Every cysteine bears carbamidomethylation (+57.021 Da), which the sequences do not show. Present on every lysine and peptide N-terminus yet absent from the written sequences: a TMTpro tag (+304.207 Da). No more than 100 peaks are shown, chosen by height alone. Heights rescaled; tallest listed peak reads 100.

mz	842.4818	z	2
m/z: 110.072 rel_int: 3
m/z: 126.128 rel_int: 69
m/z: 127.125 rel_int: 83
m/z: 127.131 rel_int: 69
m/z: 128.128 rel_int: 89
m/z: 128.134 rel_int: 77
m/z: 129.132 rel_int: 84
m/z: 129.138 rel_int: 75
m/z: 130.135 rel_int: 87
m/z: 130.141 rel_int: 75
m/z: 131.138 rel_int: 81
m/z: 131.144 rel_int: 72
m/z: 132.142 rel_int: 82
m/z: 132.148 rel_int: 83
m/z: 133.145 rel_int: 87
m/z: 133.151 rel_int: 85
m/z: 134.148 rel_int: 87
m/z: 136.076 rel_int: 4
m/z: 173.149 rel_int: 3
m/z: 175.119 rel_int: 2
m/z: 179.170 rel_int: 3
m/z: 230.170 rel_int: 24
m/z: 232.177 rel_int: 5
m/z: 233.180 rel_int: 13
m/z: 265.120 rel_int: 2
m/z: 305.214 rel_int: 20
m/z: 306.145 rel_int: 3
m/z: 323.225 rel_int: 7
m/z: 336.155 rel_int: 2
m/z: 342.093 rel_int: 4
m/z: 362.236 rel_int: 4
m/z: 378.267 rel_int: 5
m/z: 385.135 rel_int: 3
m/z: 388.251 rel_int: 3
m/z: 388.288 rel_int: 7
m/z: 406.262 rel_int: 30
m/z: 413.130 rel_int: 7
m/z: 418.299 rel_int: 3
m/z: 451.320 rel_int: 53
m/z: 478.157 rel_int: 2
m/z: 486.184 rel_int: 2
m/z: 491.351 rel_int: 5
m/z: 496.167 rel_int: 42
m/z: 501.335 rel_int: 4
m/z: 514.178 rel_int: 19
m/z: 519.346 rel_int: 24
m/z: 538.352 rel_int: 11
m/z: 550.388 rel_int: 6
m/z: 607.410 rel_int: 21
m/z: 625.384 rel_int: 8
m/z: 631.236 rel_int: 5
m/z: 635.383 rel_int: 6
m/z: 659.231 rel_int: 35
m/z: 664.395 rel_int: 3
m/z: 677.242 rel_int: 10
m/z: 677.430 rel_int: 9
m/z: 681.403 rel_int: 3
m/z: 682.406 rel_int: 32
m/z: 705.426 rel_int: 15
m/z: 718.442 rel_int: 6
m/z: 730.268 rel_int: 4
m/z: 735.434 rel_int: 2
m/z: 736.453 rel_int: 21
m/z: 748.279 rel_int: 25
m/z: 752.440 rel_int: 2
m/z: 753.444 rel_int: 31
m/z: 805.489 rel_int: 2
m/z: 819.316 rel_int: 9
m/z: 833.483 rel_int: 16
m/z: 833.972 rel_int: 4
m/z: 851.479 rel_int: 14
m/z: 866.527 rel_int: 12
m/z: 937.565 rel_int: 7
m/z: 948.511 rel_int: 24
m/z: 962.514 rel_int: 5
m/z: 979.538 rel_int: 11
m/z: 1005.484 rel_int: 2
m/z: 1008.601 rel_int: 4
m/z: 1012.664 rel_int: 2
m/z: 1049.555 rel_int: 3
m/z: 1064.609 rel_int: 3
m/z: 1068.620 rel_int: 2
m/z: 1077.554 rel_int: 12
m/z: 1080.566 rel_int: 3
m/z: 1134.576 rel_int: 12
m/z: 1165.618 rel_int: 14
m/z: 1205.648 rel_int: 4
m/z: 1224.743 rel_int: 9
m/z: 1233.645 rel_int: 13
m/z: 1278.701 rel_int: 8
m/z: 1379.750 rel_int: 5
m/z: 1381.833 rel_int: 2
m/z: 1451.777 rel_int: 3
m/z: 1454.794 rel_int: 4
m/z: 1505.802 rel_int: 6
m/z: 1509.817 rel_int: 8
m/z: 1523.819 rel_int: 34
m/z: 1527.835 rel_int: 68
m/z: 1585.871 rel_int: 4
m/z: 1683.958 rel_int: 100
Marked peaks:
m/z 451.320: y1 +K
m/z 550.388: y2 +V
m/z 607.410: y3 +G
m/z 736.453: y4 +E
m/z 851.479: y5 +D
m/z 979.538: y6 +Q
m/z 1165.618: y7 +W
m/z 1278.701: y8 +L
m/z 406.262: b1 +T
m/z 519.346: b2 +L
m/z 705.426: b3 +W
m/z 833.483: b4 +Q
m/z 948.511: b5 +D
m/z 1077.554: b6 +E
m/z 1134.576: b7 +G
m/z 1233.645: b8 +V
m/z 718.442: y4-H2O
m/z 962.514: y6-NH3
m/z 501.335: b2-H2O
m/z 378.267: a1
m/z 491.351: a2
m/z 677.430: a3
m/z 805.489: a4
m/z 1049.555: a6
m/z 1205.648: a8
m/z 833.972: precursor-NH3 2+
m/z 1683.958: precursor
m/z 305.214: whole tag
m/z 126.128: reporter ion
m/z 127.125: reporter ion
m/z 127.131: reporter ion
m/z 128.128: reporter ion
m/z 128.134: reporter ion
m/z 129.132: reporter ion
m/z 129.138: reporter ion
m/z 130.135: reporter ion
m/z 130.141: reporter ion
m/z 131.138: reporter ion
m/z 131.144: reporter ion
m/z 132.142: reporter ion
m/z 132.148: reporter ion
m/z 133.145: reporter ion
m/z 133.151: reporter ion
m/z 134.148: reporter ion
Likeliest peptide: TLWQDEGVK
Match confidence: very strong, 99%
Modified residues: only the fixed ones | Error: +0.1 ppm | Matched intensity: 77% | Bonds covered: 8 of 8 | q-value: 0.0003 | From protein: Guanine nucleotide-binding protein G(s) subunit alpha (LOC103065014, A0A9F2R3S1) | Protein positions: 171-179 | Species: Python bivittatus | Neutral mass: 1682.949 Da | Order taken from the database: none

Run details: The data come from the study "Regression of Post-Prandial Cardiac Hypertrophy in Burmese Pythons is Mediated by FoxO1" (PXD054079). Organism(s): Python bivittatus. Sample details: material: heart ventricle tissue; mixed: pooled feeding timepoints (TMT multiplex). The proteins had been digested by trypsin. Spectra from Q Exactive HF-X. Multiply charged fragments may be listed at their singly charged m/z, since the data were charge-deconvoluted.